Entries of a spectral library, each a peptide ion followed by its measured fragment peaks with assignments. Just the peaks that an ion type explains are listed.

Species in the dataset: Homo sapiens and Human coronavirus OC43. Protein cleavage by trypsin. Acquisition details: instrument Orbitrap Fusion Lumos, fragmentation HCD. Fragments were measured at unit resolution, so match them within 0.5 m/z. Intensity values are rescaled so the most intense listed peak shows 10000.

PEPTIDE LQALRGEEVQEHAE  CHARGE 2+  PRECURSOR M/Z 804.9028
242.15 516 [b2]
313.04 822 [b3]
356.08 2455 [y3]
467.04 768 [y4-H2O]
485.20 762 [y4]
554.32 558 [a5]
562.78 1544 [b10 2+]
613.08 1228 [y5]
684.34 650 [y12 2+]
695.88 7492 [b12 2+]
712.23 564 [y6]
731.23 4038 [b13 2+]
740.36 758 [a7]
796.07 1860 [precursor-H2O 2+]
897.48 1772 [b8]
996.18 2757 [b9]
997.21 724 [b9 isotope]
1124.61 2443 [b10]
1225.66 461 [a11]
1236.45 473 [b11-NH3]
1253.65 10000 [b11]
1254.58 2771 [b11 isotope]
1367.67 510 [y12]
Estimated probability: 0.99

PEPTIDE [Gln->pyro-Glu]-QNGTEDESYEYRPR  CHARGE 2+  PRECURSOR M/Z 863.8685
175.10 615 [y1]
272.17 1998 [y2]
366.12 876 [b4-H2O]
384.16 1098 [b4]
385.15 287 [b4 isotope]
411.24 750 [y3-NH3]
428.18 285 [y3]
485.81 3435 [y7 2+]
495.20 780 [b5-H2O]
513.10 442 [b5]
550.30 10000 [y8 2+]
574.28 586 [y4-NH3]
591.26 1898 [y4]
592.21 287 [y4 isotope]
607.77 1595 [y9 2+]
628.27 693 [b6]
672.47 400 [y10 2+]
703.33 550 [y5-NH3]
757.16 299 [b7]
855.05 5172 [precursor-H2O 2+]
883.34 312 [y6]
1082.44 528 [y8-NH3]
1099.62 271 [y8]
1197.53 832 [y9-NH3]
1198.49 361 [y9-NH3 isotope]
1326.65 303 [y10-NH3]
1343.54 287 [y10]
1455.56 632 [b12]
1456.70 355 [b12 isotope]
Estimated probability: 0.99

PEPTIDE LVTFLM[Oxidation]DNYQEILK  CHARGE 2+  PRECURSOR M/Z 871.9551
147.07 3491 [y1]
185.17 8272 [a2]
213.18 7819 [b2]
260.15 3958 [y2]
296.20 4257 [b3-H2O]
314.20 4638 [b3]
373.28 6487 [y3]
443.24 3170 [b4-H2O]
630.39 2564 [y5]
641.91 4442 [y10 2+]
715.23 3491 [y11 2+]
793.38 2077 [y6]
815.44 2474 [y13 2+]
863.10 2740 [precursor-H2O 2+]
907.39 3821 [y7]
1022.41 8226 [y8]
1023.47 3936 [y8 isotope]
1113.48 4592 [b9]
1169.53 10000 [y9]
1170.63 4747 [y9 isotope]
1282.62 6079 [y10]
1283.72 3277 [y10 isotope]
1429.59 3332 [y11]
1466.69 2415 [b12-NH3]
1530.74 3849 [y12]
1531.83 2449 [y12 isotope]
Estimated probability: 0.99

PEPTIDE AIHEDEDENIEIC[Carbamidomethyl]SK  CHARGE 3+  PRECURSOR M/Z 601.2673
147.15 1305 [y1]
234.16 1901 [y2]
322.23 1473 [b3]
394.15 4209 [y3]
395.20 1122 [y3 isotope]
405.88 1374 [b7 2+]
451.20 1396 [b4]
507.25 6752 [y4]
508.22 2084 [y4 isotope]
566.15 2276 [b5]
636.23 10000 [y5]
637.29 2548 [y5 isotope]
695.20 3152 [b6]
696.18 1717 [b6 isotope]
749.24 2473 [y6]
810.19 4199 [b7]
811.23 2621 [b7 isotope]
846.34 1073 [y7-NH3]
939.34 3534 [b8]
1053.39 4647 [b9]
1054.40 3060 [b9 isotope]
Estimated probability: 0.99